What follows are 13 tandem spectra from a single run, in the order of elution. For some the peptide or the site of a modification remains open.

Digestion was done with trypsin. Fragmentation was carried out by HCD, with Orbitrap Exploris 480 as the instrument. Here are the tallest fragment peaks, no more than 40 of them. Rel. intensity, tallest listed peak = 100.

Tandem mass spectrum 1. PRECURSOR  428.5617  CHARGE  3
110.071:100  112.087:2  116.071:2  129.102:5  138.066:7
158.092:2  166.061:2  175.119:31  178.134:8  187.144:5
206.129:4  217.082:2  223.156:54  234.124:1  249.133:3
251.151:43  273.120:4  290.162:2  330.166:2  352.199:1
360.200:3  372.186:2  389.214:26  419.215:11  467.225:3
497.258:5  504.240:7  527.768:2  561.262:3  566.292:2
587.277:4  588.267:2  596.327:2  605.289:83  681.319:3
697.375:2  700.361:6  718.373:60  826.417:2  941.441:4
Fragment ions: 175.119 (y1 +R); 360.200 (y3 +NA); 497.258 (y4 +H); 249.133 (y4^2+); 596.327 (y5 +V); 697.375 (y6 +T); 826.417 (y7 +E); 941.441 (y8 +D); 527.768 (y9^2+ +I); 158.092 (y1-NH3); 330.166 (TID internal); 110.071 (imm(H)); 112.087 (imm(R-NH3))
ID: KTIDETVHNAR
ID confidence: firm, 99%
Alternative assignments: n/a
Modified residues: none
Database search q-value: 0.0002
Likely also present: HLTDVDR [z=2] - 251.151 (b2); 352.199 (b3); 389.214 (y3); 467.225 (b4); 504.240 (y4); 566.292 (b5); 605.289 (y5); 681.319 (b6); 718.373 (y6)

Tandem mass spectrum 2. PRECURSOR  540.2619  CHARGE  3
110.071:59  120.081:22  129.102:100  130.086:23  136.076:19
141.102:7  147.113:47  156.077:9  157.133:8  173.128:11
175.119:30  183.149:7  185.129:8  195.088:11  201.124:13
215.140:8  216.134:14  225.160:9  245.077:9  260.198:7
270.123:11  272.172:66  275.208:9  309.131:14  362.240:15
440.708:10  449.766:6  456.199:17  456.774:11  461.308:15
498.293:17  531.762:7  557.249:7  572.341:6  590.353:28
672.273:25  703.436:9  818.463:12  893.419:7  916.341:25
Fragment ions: 147.113 (y1 +K); 275.208 (y2 +K); 362.240 (y3 +S); 461.308 (y4 +V); 590.353 (y5 +E); 703.436 (y6 +I); 818.463 (y7 +D); 195.088 (b2 +HG); 309.131 (b3 +N); 456.199 (b4 +F); 557.249 (b5 +T); 672.273 (b6 +D); 916.341 (b8 +ED); 129.102 (y1-H2O); 130.086 (y1-NH3); 572.341 (y5-H2O); 270.123 (b5-H2O^2+); 216.134 (SK internal); 245.077 (DE internal); 110.071 (imm(H)); 120.081 (imm(F))
ID: HGNFTDEDIEVSKK
ID confidence: firm, 99%
Alternative assignments: n/a
Modified residues: none
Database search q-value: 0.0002

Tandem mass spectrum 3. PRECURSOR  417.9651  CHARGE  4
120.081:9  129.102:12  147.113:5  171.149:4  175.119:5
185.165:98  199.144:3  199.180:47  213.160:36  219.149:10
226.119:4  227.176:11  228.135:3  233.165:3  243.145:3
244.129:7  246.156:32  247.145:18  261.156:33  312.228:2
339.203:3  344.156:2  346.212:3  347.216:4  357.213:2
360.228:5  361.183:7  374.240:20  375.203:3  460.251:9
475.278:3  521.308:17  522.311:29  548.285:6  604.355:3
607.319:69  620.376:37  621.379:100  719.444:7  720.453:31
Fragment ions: 175.119 (y1 +R); 548.285 (y4 +LEM)
ID: KHGEDAEQLILEMR
ID confidence: tentative, 60%
Alternative assignments: anything else, tentative, 40%

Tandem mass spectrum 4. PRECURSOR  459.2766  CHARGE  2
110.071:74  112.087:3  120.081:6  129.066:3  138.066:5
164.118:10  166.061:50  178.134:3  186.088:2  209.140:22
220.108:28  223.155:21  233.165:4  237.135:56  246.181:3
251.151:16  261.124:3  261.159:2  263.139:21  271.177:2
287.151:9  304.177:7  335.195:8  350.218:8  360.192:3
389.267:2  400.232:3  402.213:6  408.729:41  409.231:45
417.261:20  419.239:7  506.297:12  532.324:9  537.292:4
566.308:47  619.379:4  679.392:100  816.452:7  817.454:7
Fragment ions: 246.181 (y2 +VK); 506.297 (y4 +PY); 619.379 (y5 +I); 129.066 (b2 +AG); 186.088 (b3 +G)
ID: AGGLIPYVK
ID confidence: good, 90%
Alternative assignments: n/a
Modified residues: none
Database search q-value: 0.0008

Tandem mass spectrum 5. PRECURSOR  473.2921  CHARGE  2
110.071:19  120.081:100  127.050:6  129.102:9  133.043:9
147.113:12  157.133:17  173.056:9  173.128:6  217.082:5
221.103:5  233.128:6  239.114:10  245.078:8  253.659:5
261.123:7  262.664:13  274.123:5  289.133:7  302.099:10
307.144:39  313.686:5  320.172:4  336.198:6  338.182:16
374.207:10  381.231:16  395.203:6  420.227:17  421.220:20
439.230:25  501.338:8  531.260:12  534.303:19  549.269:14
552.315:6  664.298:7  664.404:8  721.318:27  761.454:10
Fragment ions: 147.113 (y1 +K); 501.338 (y4 +LIQ); 664.404 (y5 +Y); 761.454 (y6 +P); 381.231 (y6^2+); 129.102 (y1-H2O); 157.133 (a2)
ID: ALPYLIQK
ID confidence: good, 90%
Alternative assignments: n/a
Modified residues: none
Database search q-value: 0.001
Likely also present: SLHTLFGDELC[Carbamidomethyl]K [z=3] - 307.144 (y2); 338.182 (b3); 420.227 (y3); 439.230 (b4); 549.269 (y4); 552.315 (b5); 664.298 (y5); 721.318 (y6)

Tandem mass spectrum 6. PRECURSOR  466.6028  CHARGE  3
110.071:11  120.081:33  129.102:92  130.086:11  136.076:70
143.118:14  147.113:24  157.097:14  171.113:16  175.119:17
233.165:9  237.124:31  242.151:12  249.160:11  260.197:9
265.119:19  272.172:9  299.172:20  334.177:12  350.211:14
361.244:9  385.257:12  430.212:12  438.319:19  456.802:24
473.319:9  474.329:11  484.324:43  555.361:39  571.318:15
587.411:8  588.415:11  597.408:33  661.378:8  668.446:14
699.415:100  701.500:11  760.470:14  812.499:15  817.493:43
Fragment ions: 147.113 (y1 +K); 473.319 (y4 +IGR); 699.415 (y6 +PE); 350.211 (y6^2+); 812.499 (y7 +I); 157.097 (b2 +GV); 130.086 (y1-NH3); 129.102 (a2); 299.172 (GLQ internal); 430.212 (MGLQ internal)
ID: GVMGLQIPEIGRK
ID confidence: good, 90%
Alternative assignments: n/a
Modified residues: none
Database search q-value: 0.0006
Likely also present: IGYLVIPR [z=2] - 171.113 (b2); 175.119 (y1); 272.172 (y2); 334.177 (b3); 385.257 (y3); 484.324 (y4); 597.408 (y5); 760.470 (y6); 817.493 (y7)

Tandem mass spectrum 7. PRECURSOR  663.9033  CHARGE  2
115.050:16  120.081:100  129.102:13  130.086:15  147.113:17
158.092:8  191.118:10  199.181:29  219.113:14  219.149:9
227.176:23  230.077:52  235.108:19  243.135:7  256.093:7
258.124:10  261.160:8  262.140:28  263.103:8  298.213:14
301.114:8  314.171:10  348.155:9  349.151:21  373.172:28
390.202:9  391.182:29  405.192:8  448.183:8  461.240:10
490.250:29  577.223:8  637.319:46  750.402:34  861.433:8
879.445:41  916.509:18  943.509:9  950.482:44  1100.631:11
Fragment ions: 147.113 (y1 +K); 916.509 (y10); 1100.631 (y12 +AI); 227.176 (b2 +II); 298.213 (b3 +A); 129.102 (y1-H2O); 130.086 (y1-NH3); 199.181 (a2)
ID: IIAIGGGSVIDIAK
ID confidence: good, 90%
Alternative assignments: n/a
Modified residues: none
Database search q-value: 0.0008
Likely also present: GGDFAEIFVEDK [z=2] - 115.050 (b2); 230.077 (b3); 262.140 (y2); 391.182 (y3); 448.183 (b5); 490.250 (y4); 577.223 (b6); 637.319 (y5); 750.402 (y6); 879.445 (y7); 950.482 (y8)

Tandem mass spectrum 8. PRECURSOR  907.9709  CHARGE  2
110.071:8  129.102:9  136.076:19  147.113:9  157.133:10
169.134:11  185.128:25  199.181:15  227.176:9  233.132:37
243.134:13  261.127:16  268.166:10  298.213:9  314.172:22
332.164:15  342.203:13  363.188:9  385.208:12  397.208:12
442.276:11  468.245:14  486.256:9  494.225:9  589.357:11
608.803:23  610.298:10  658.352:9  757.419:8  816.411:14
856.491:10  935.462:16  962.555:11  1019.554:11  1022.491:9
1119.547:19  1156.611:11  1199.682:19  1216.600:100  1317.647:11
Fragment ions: 147.113 (y1 +K); 610.298 (y4 +YNW); 935.462 (y7 +PDI); 1022.491 (y8 +S); 1119.547 (y9 +P); 1216.600 (y10 +P); 608.803 (y10^2+); 1317.647 (y11 +T); 185.128 (b2 +LA); 298.213 (b3 +L); 129.102 (y1-H2O); 157.133 (a2); 243.134 (LE internal); 314.172 (ALE internal); 385.208 (ALEA internal); 494.225 (PPSPD internal); 136.076 (imm(Y))
ID: LALEATPPSPDIYNWK
ID confidence: firm, 99%
Alternative assignments: n/a
Modified residues: none
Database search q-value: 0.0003
Likely also present: M[Oxidation]IAEYDNPYILITDK [z=2] - 261.127 (b2); 332.164 (b3); 363.188 (y3); 589.357 (y5); 962.555 (y8)

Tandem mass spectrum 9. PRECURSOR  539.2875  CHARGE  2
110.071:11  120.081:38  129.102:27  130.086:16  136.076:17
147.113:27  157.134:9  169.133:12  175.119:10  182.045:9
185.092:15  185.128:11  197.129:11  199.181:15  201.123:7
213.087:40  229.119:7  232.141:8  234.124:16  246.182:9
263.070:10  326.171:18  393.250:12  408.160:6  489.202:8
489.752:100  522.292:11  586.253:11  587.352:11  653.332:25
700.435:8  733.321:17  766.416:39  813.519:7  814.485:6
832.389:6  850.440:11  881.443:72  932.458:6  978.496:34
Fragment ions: 147.113 (y1 +K); 246.182 (y2 +V); 393.250 (y3 +F); 522.292 (y4 +E); 653.332 (y5 +M); 766.416 (y6 +L); 881.443 (y7 +D); 978.496 (y8 +P); 489.752 (y8^2+); 197.129 (b2 +VP); 832.389 (b7); 129.102 (y1-H2O); 130.086 (y1-NH3); 169.133 (a2); 185.092 (PD-CO internal); 201.123 (DL-CO internal); 213.087 (PD internal); 229.119 (DL internal); 326.171 (PDL internal); 408.160 (MEF internal); 489.202 (DLME internal); 586.253 (PDLME internal); 733.321 (PDLMEF internal); 120.081 (imm(F))
ID: VPDLMEFVK
ID confidence: firm, 99%
Alternative assignments: n/a
Modified residues: none
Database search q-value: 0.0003

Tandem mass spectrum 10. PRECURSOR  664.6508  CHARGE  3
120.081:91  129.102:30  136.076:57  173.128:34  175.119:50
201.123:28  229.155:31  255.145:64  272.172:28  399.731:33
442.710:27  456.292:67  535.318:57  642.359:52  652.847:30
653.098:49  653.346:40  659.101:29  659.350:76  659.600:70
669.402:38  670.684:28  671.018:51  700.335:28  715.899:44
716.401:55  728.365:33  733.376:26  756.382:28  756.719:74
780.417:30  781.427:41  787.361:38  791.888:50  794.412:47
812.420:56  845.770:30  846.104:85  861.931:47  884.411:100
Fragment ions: 700.335 (y6); 787.361 (y7 +S); 884.411 (y8 +P); 442.710 (y8^2+); 129.102 (y1-H2O); 201.123 (y2-NH3); 120.081 (imm(F)); 136.076 (imm(Y))
ID: GSLDFFVVDQPSDYFGAK
ID confidence: tentative, 60%
Alternative assignments: anything else, tentative, 40%

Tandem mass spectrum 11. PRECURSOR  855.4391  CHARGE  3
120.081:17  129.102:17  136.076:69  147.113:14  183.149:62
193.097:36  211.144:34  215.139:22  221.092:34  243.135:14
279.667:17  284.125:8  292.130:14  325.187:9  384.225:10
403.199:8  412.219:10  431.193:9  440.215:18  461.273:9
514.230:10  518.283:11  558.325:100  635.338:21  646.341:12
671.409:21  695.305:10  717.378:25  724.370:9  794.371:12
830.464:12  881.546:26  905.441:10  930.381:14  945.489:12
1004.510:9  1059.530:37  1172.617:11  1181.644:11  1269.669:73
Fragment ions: 147.113 (y1 +K); 518.283 (y4 +LEE); 646.341 (y5 +Q); 717.378 (y6 +A); 830.464 (y7 +L); 945.489 (y8 +D); 1059.530 (y9 +N); 1172.617 (y10 +I); 1269.669 (y11 +P); 635.338 (y11^2+); 221.092 (b2 +GY); 292.130 (b3 +A); 129.102 (y1-H2O); 193.097 (a2); 183.149 (PL-CO internal); 211.144 (PL internal); 215.139 (LE-CO internal); 243.135 (LE internal); 284.125 (PEG internal); 325.187 (PIN internal); 431.193 (PEGF internal); 440.215 (PIND internal); 695.305 (PEGFTY internal); 120.081 (imm(F)); 136.076 (imm(Y))
ID: GYAPLPEGFTYVPINDLAQLEEK
ID confidence: firm, 99%
Alternative assignments: n/a
Modified residues: none
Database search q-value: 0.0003

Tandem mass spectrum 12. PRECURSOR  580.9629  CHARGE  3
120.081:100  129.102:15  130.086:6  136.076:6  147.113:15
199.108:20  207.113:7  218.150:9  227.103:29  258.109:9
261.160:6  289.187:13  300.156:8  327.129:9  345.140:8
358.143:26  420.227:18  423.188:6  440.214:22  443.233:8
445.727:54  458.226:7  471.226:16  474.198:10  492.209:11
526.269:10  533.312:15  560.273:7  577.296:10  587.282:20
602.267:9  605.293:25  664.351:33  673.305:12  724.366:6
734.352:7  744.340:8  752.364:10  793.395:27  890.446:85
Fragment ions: 147.113 (y1 +K); 218.150 (y2 +A); 289.187 (y3 +A); 420.227 (y4 +M); 533.312 (y5 +L); 664.351 (y6 +M); 793.395 (y7 +E); 890.446 (y8 +P); 445.727 (y8^2+); 492.209 (b5); 605.293 (b6 +L); 752.364 (b7 +F); 129.102 (y1-H2O); 130.086 (y1-NH3); 474.198 (b5-H2O); 587.282 (b6-H2O); 734.352 (b7-H2O); 207.113 (a2); 577.296 (a6); 724.366 (a7); 199.108 (PE-CO internal); 227.103 (PE internal); 258.109 (AGE internal); 261.160 (LF internal); 300.156 (GEL internal); 345.140 (SAGE internal); 358.143 (PEM internal); 471.226 (PEML internal); 602.267 (PEMLM internal); 673.305 (PEMLMA internal); 120.081 (imm(F))
ID: FSAGELFVPEMLMAAK
ID confidence: firm, 99%
Alternative assignments: n/a
Modified residues: none
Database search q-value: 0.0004

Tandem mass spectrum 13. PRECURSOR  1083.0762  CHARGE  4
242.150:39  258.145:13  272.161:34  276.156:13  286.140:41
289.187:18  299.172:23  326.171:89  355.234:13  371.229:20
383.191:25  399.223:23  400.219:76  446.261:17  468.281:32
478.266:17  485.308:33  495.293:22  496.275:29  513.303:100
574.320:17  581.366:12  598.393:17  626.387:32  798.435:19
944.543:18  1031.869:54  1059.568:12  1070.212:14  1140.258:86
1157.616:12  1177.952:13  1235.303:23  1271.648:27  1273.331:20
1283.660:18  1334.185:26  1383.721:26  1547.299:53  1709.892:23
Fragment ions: 276.156 (y2 +EK); 446.261 (y4 +AV); 574.320 (y5 +Q); 944.543 (y9); 1059.568 (y10 +D); 1271.648 (y12 +PD); 1157.616 (y21^2+); 1283.660 (y23^2+ +HD); 1334.185 (y24^2+ +T); 1383.721 (y25^2+ +V); 1547.299 (y28^2+ +PMV); 1031.869 (y28^3+); 1070.212 (y29^3+ +D); 1709.892 (y31^2+ +PL); 1140.258 (y31^3+); 1177.952 (y32^3+ +I); 1235.303 (y34^3+ +GD); 272.161 (b3 +TGL); 400.219 (b4 +Q); 513.303 (b5 +L); 626.387 (b6 +I); 798.435 (b8 +GD); 258.145 (y2-H2O); 383.191 (b4-NH3); 495.293 (b5-H2O); 496.275 (b5-NH3); 485.308 (a5); 598.393 (a6); 242.150 (LQ internal); 286.140 (IGD internal); 299.172 (GLQ internal); 326.171 (DIP internal); 355.234 (LQL internal); 371.229 (SLAV internal); 399.223 (LIGD internal)
ID: TGLQLIGDIPLDPMVVTHDLEGRPLYTLPDDSLAVQAVEK
ID confidence: good, 90%
Alternative assignments: n/a
Modified residues: none
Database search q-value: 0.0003